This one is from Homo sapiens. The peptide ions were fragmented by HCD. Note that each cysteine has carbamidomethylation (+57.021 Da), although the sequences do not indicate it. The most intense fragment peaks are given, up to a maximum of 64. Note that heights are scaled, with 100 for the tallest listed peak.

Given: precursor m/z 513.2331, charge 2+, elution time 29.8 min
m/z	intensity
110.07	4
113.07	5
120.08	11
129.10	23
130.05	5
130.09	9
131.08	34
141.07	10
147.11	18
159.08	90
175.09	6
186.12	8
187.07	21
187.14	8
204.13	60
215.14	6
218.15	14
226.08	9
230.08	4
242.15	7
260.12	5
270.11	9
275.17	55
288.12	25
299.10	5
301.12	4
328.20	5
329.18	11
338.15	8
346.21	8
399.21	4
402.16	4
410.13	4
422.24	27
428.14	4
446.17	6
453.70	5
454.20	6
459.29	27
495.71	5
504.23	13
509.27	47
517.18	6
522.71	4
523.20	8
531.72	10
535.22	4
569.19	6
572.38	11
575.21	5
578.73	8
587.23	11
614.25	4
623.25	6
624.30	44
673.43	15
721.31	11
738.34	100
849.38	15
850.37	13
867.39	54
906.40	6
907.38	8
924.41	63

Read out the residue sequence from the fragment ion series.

The precursor at m/z 513.2331 with charge 2+ has a neutral mass of 1024.452 Da.

The y ions, taken from the C-terminus, build up from water plus a proton (19.018):
y1 147.11: +128.09 = K
y2 204.13: +57.02 = G
y3 275.17: +71.04 = A
y4 422.24: +147.07 = F
y5 509.27: +87.03 = S
y6 624.30: +115.03 = D
y7 738.34: +114.04 = N
y8 867.39: +129.05 = E
y9 924.41: +57.02 = G
MH+ - last y ion: 101.05 = T

We read the b series from the N-terminus, starting from a proton (1.007):
b2 159.08: +158.07 = maybe A + S, or G + T; order not shown
b3 288.12: +129.04 = E
b4 402.16: +114.04 = N

Peptide matched to the spectrum: TGENDSFAGK, computed mass 1024.446 Da.

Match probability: 99%
Annotated peaks:
120.08 imm. F
129.10 y_1-H2O
130.09 y_1-NH3
131.08 a_2
141.07 b_2-H2O
147.11 y_1
159.08 b_2
186.12 y_2-H2O
187.07 internal GE
204.13 y_2
230.08 internal ND
260.12 a_3
270.11 b_3-H2O
275.17 y_3
288.12 b_3
301.12 internal GEN
402.16 b_4
422.24 y_4
453.70 y_9-H2O 2+
504.23 parent-H2O 2+
509.27 y_5
624.30 y_6
721.31 y_7-NH3
738.34 y_7
849.38 y_8-H2O
867.39 y_8
906.40 y_9-H2O
907.38 y_9-NH3
924.41 y_9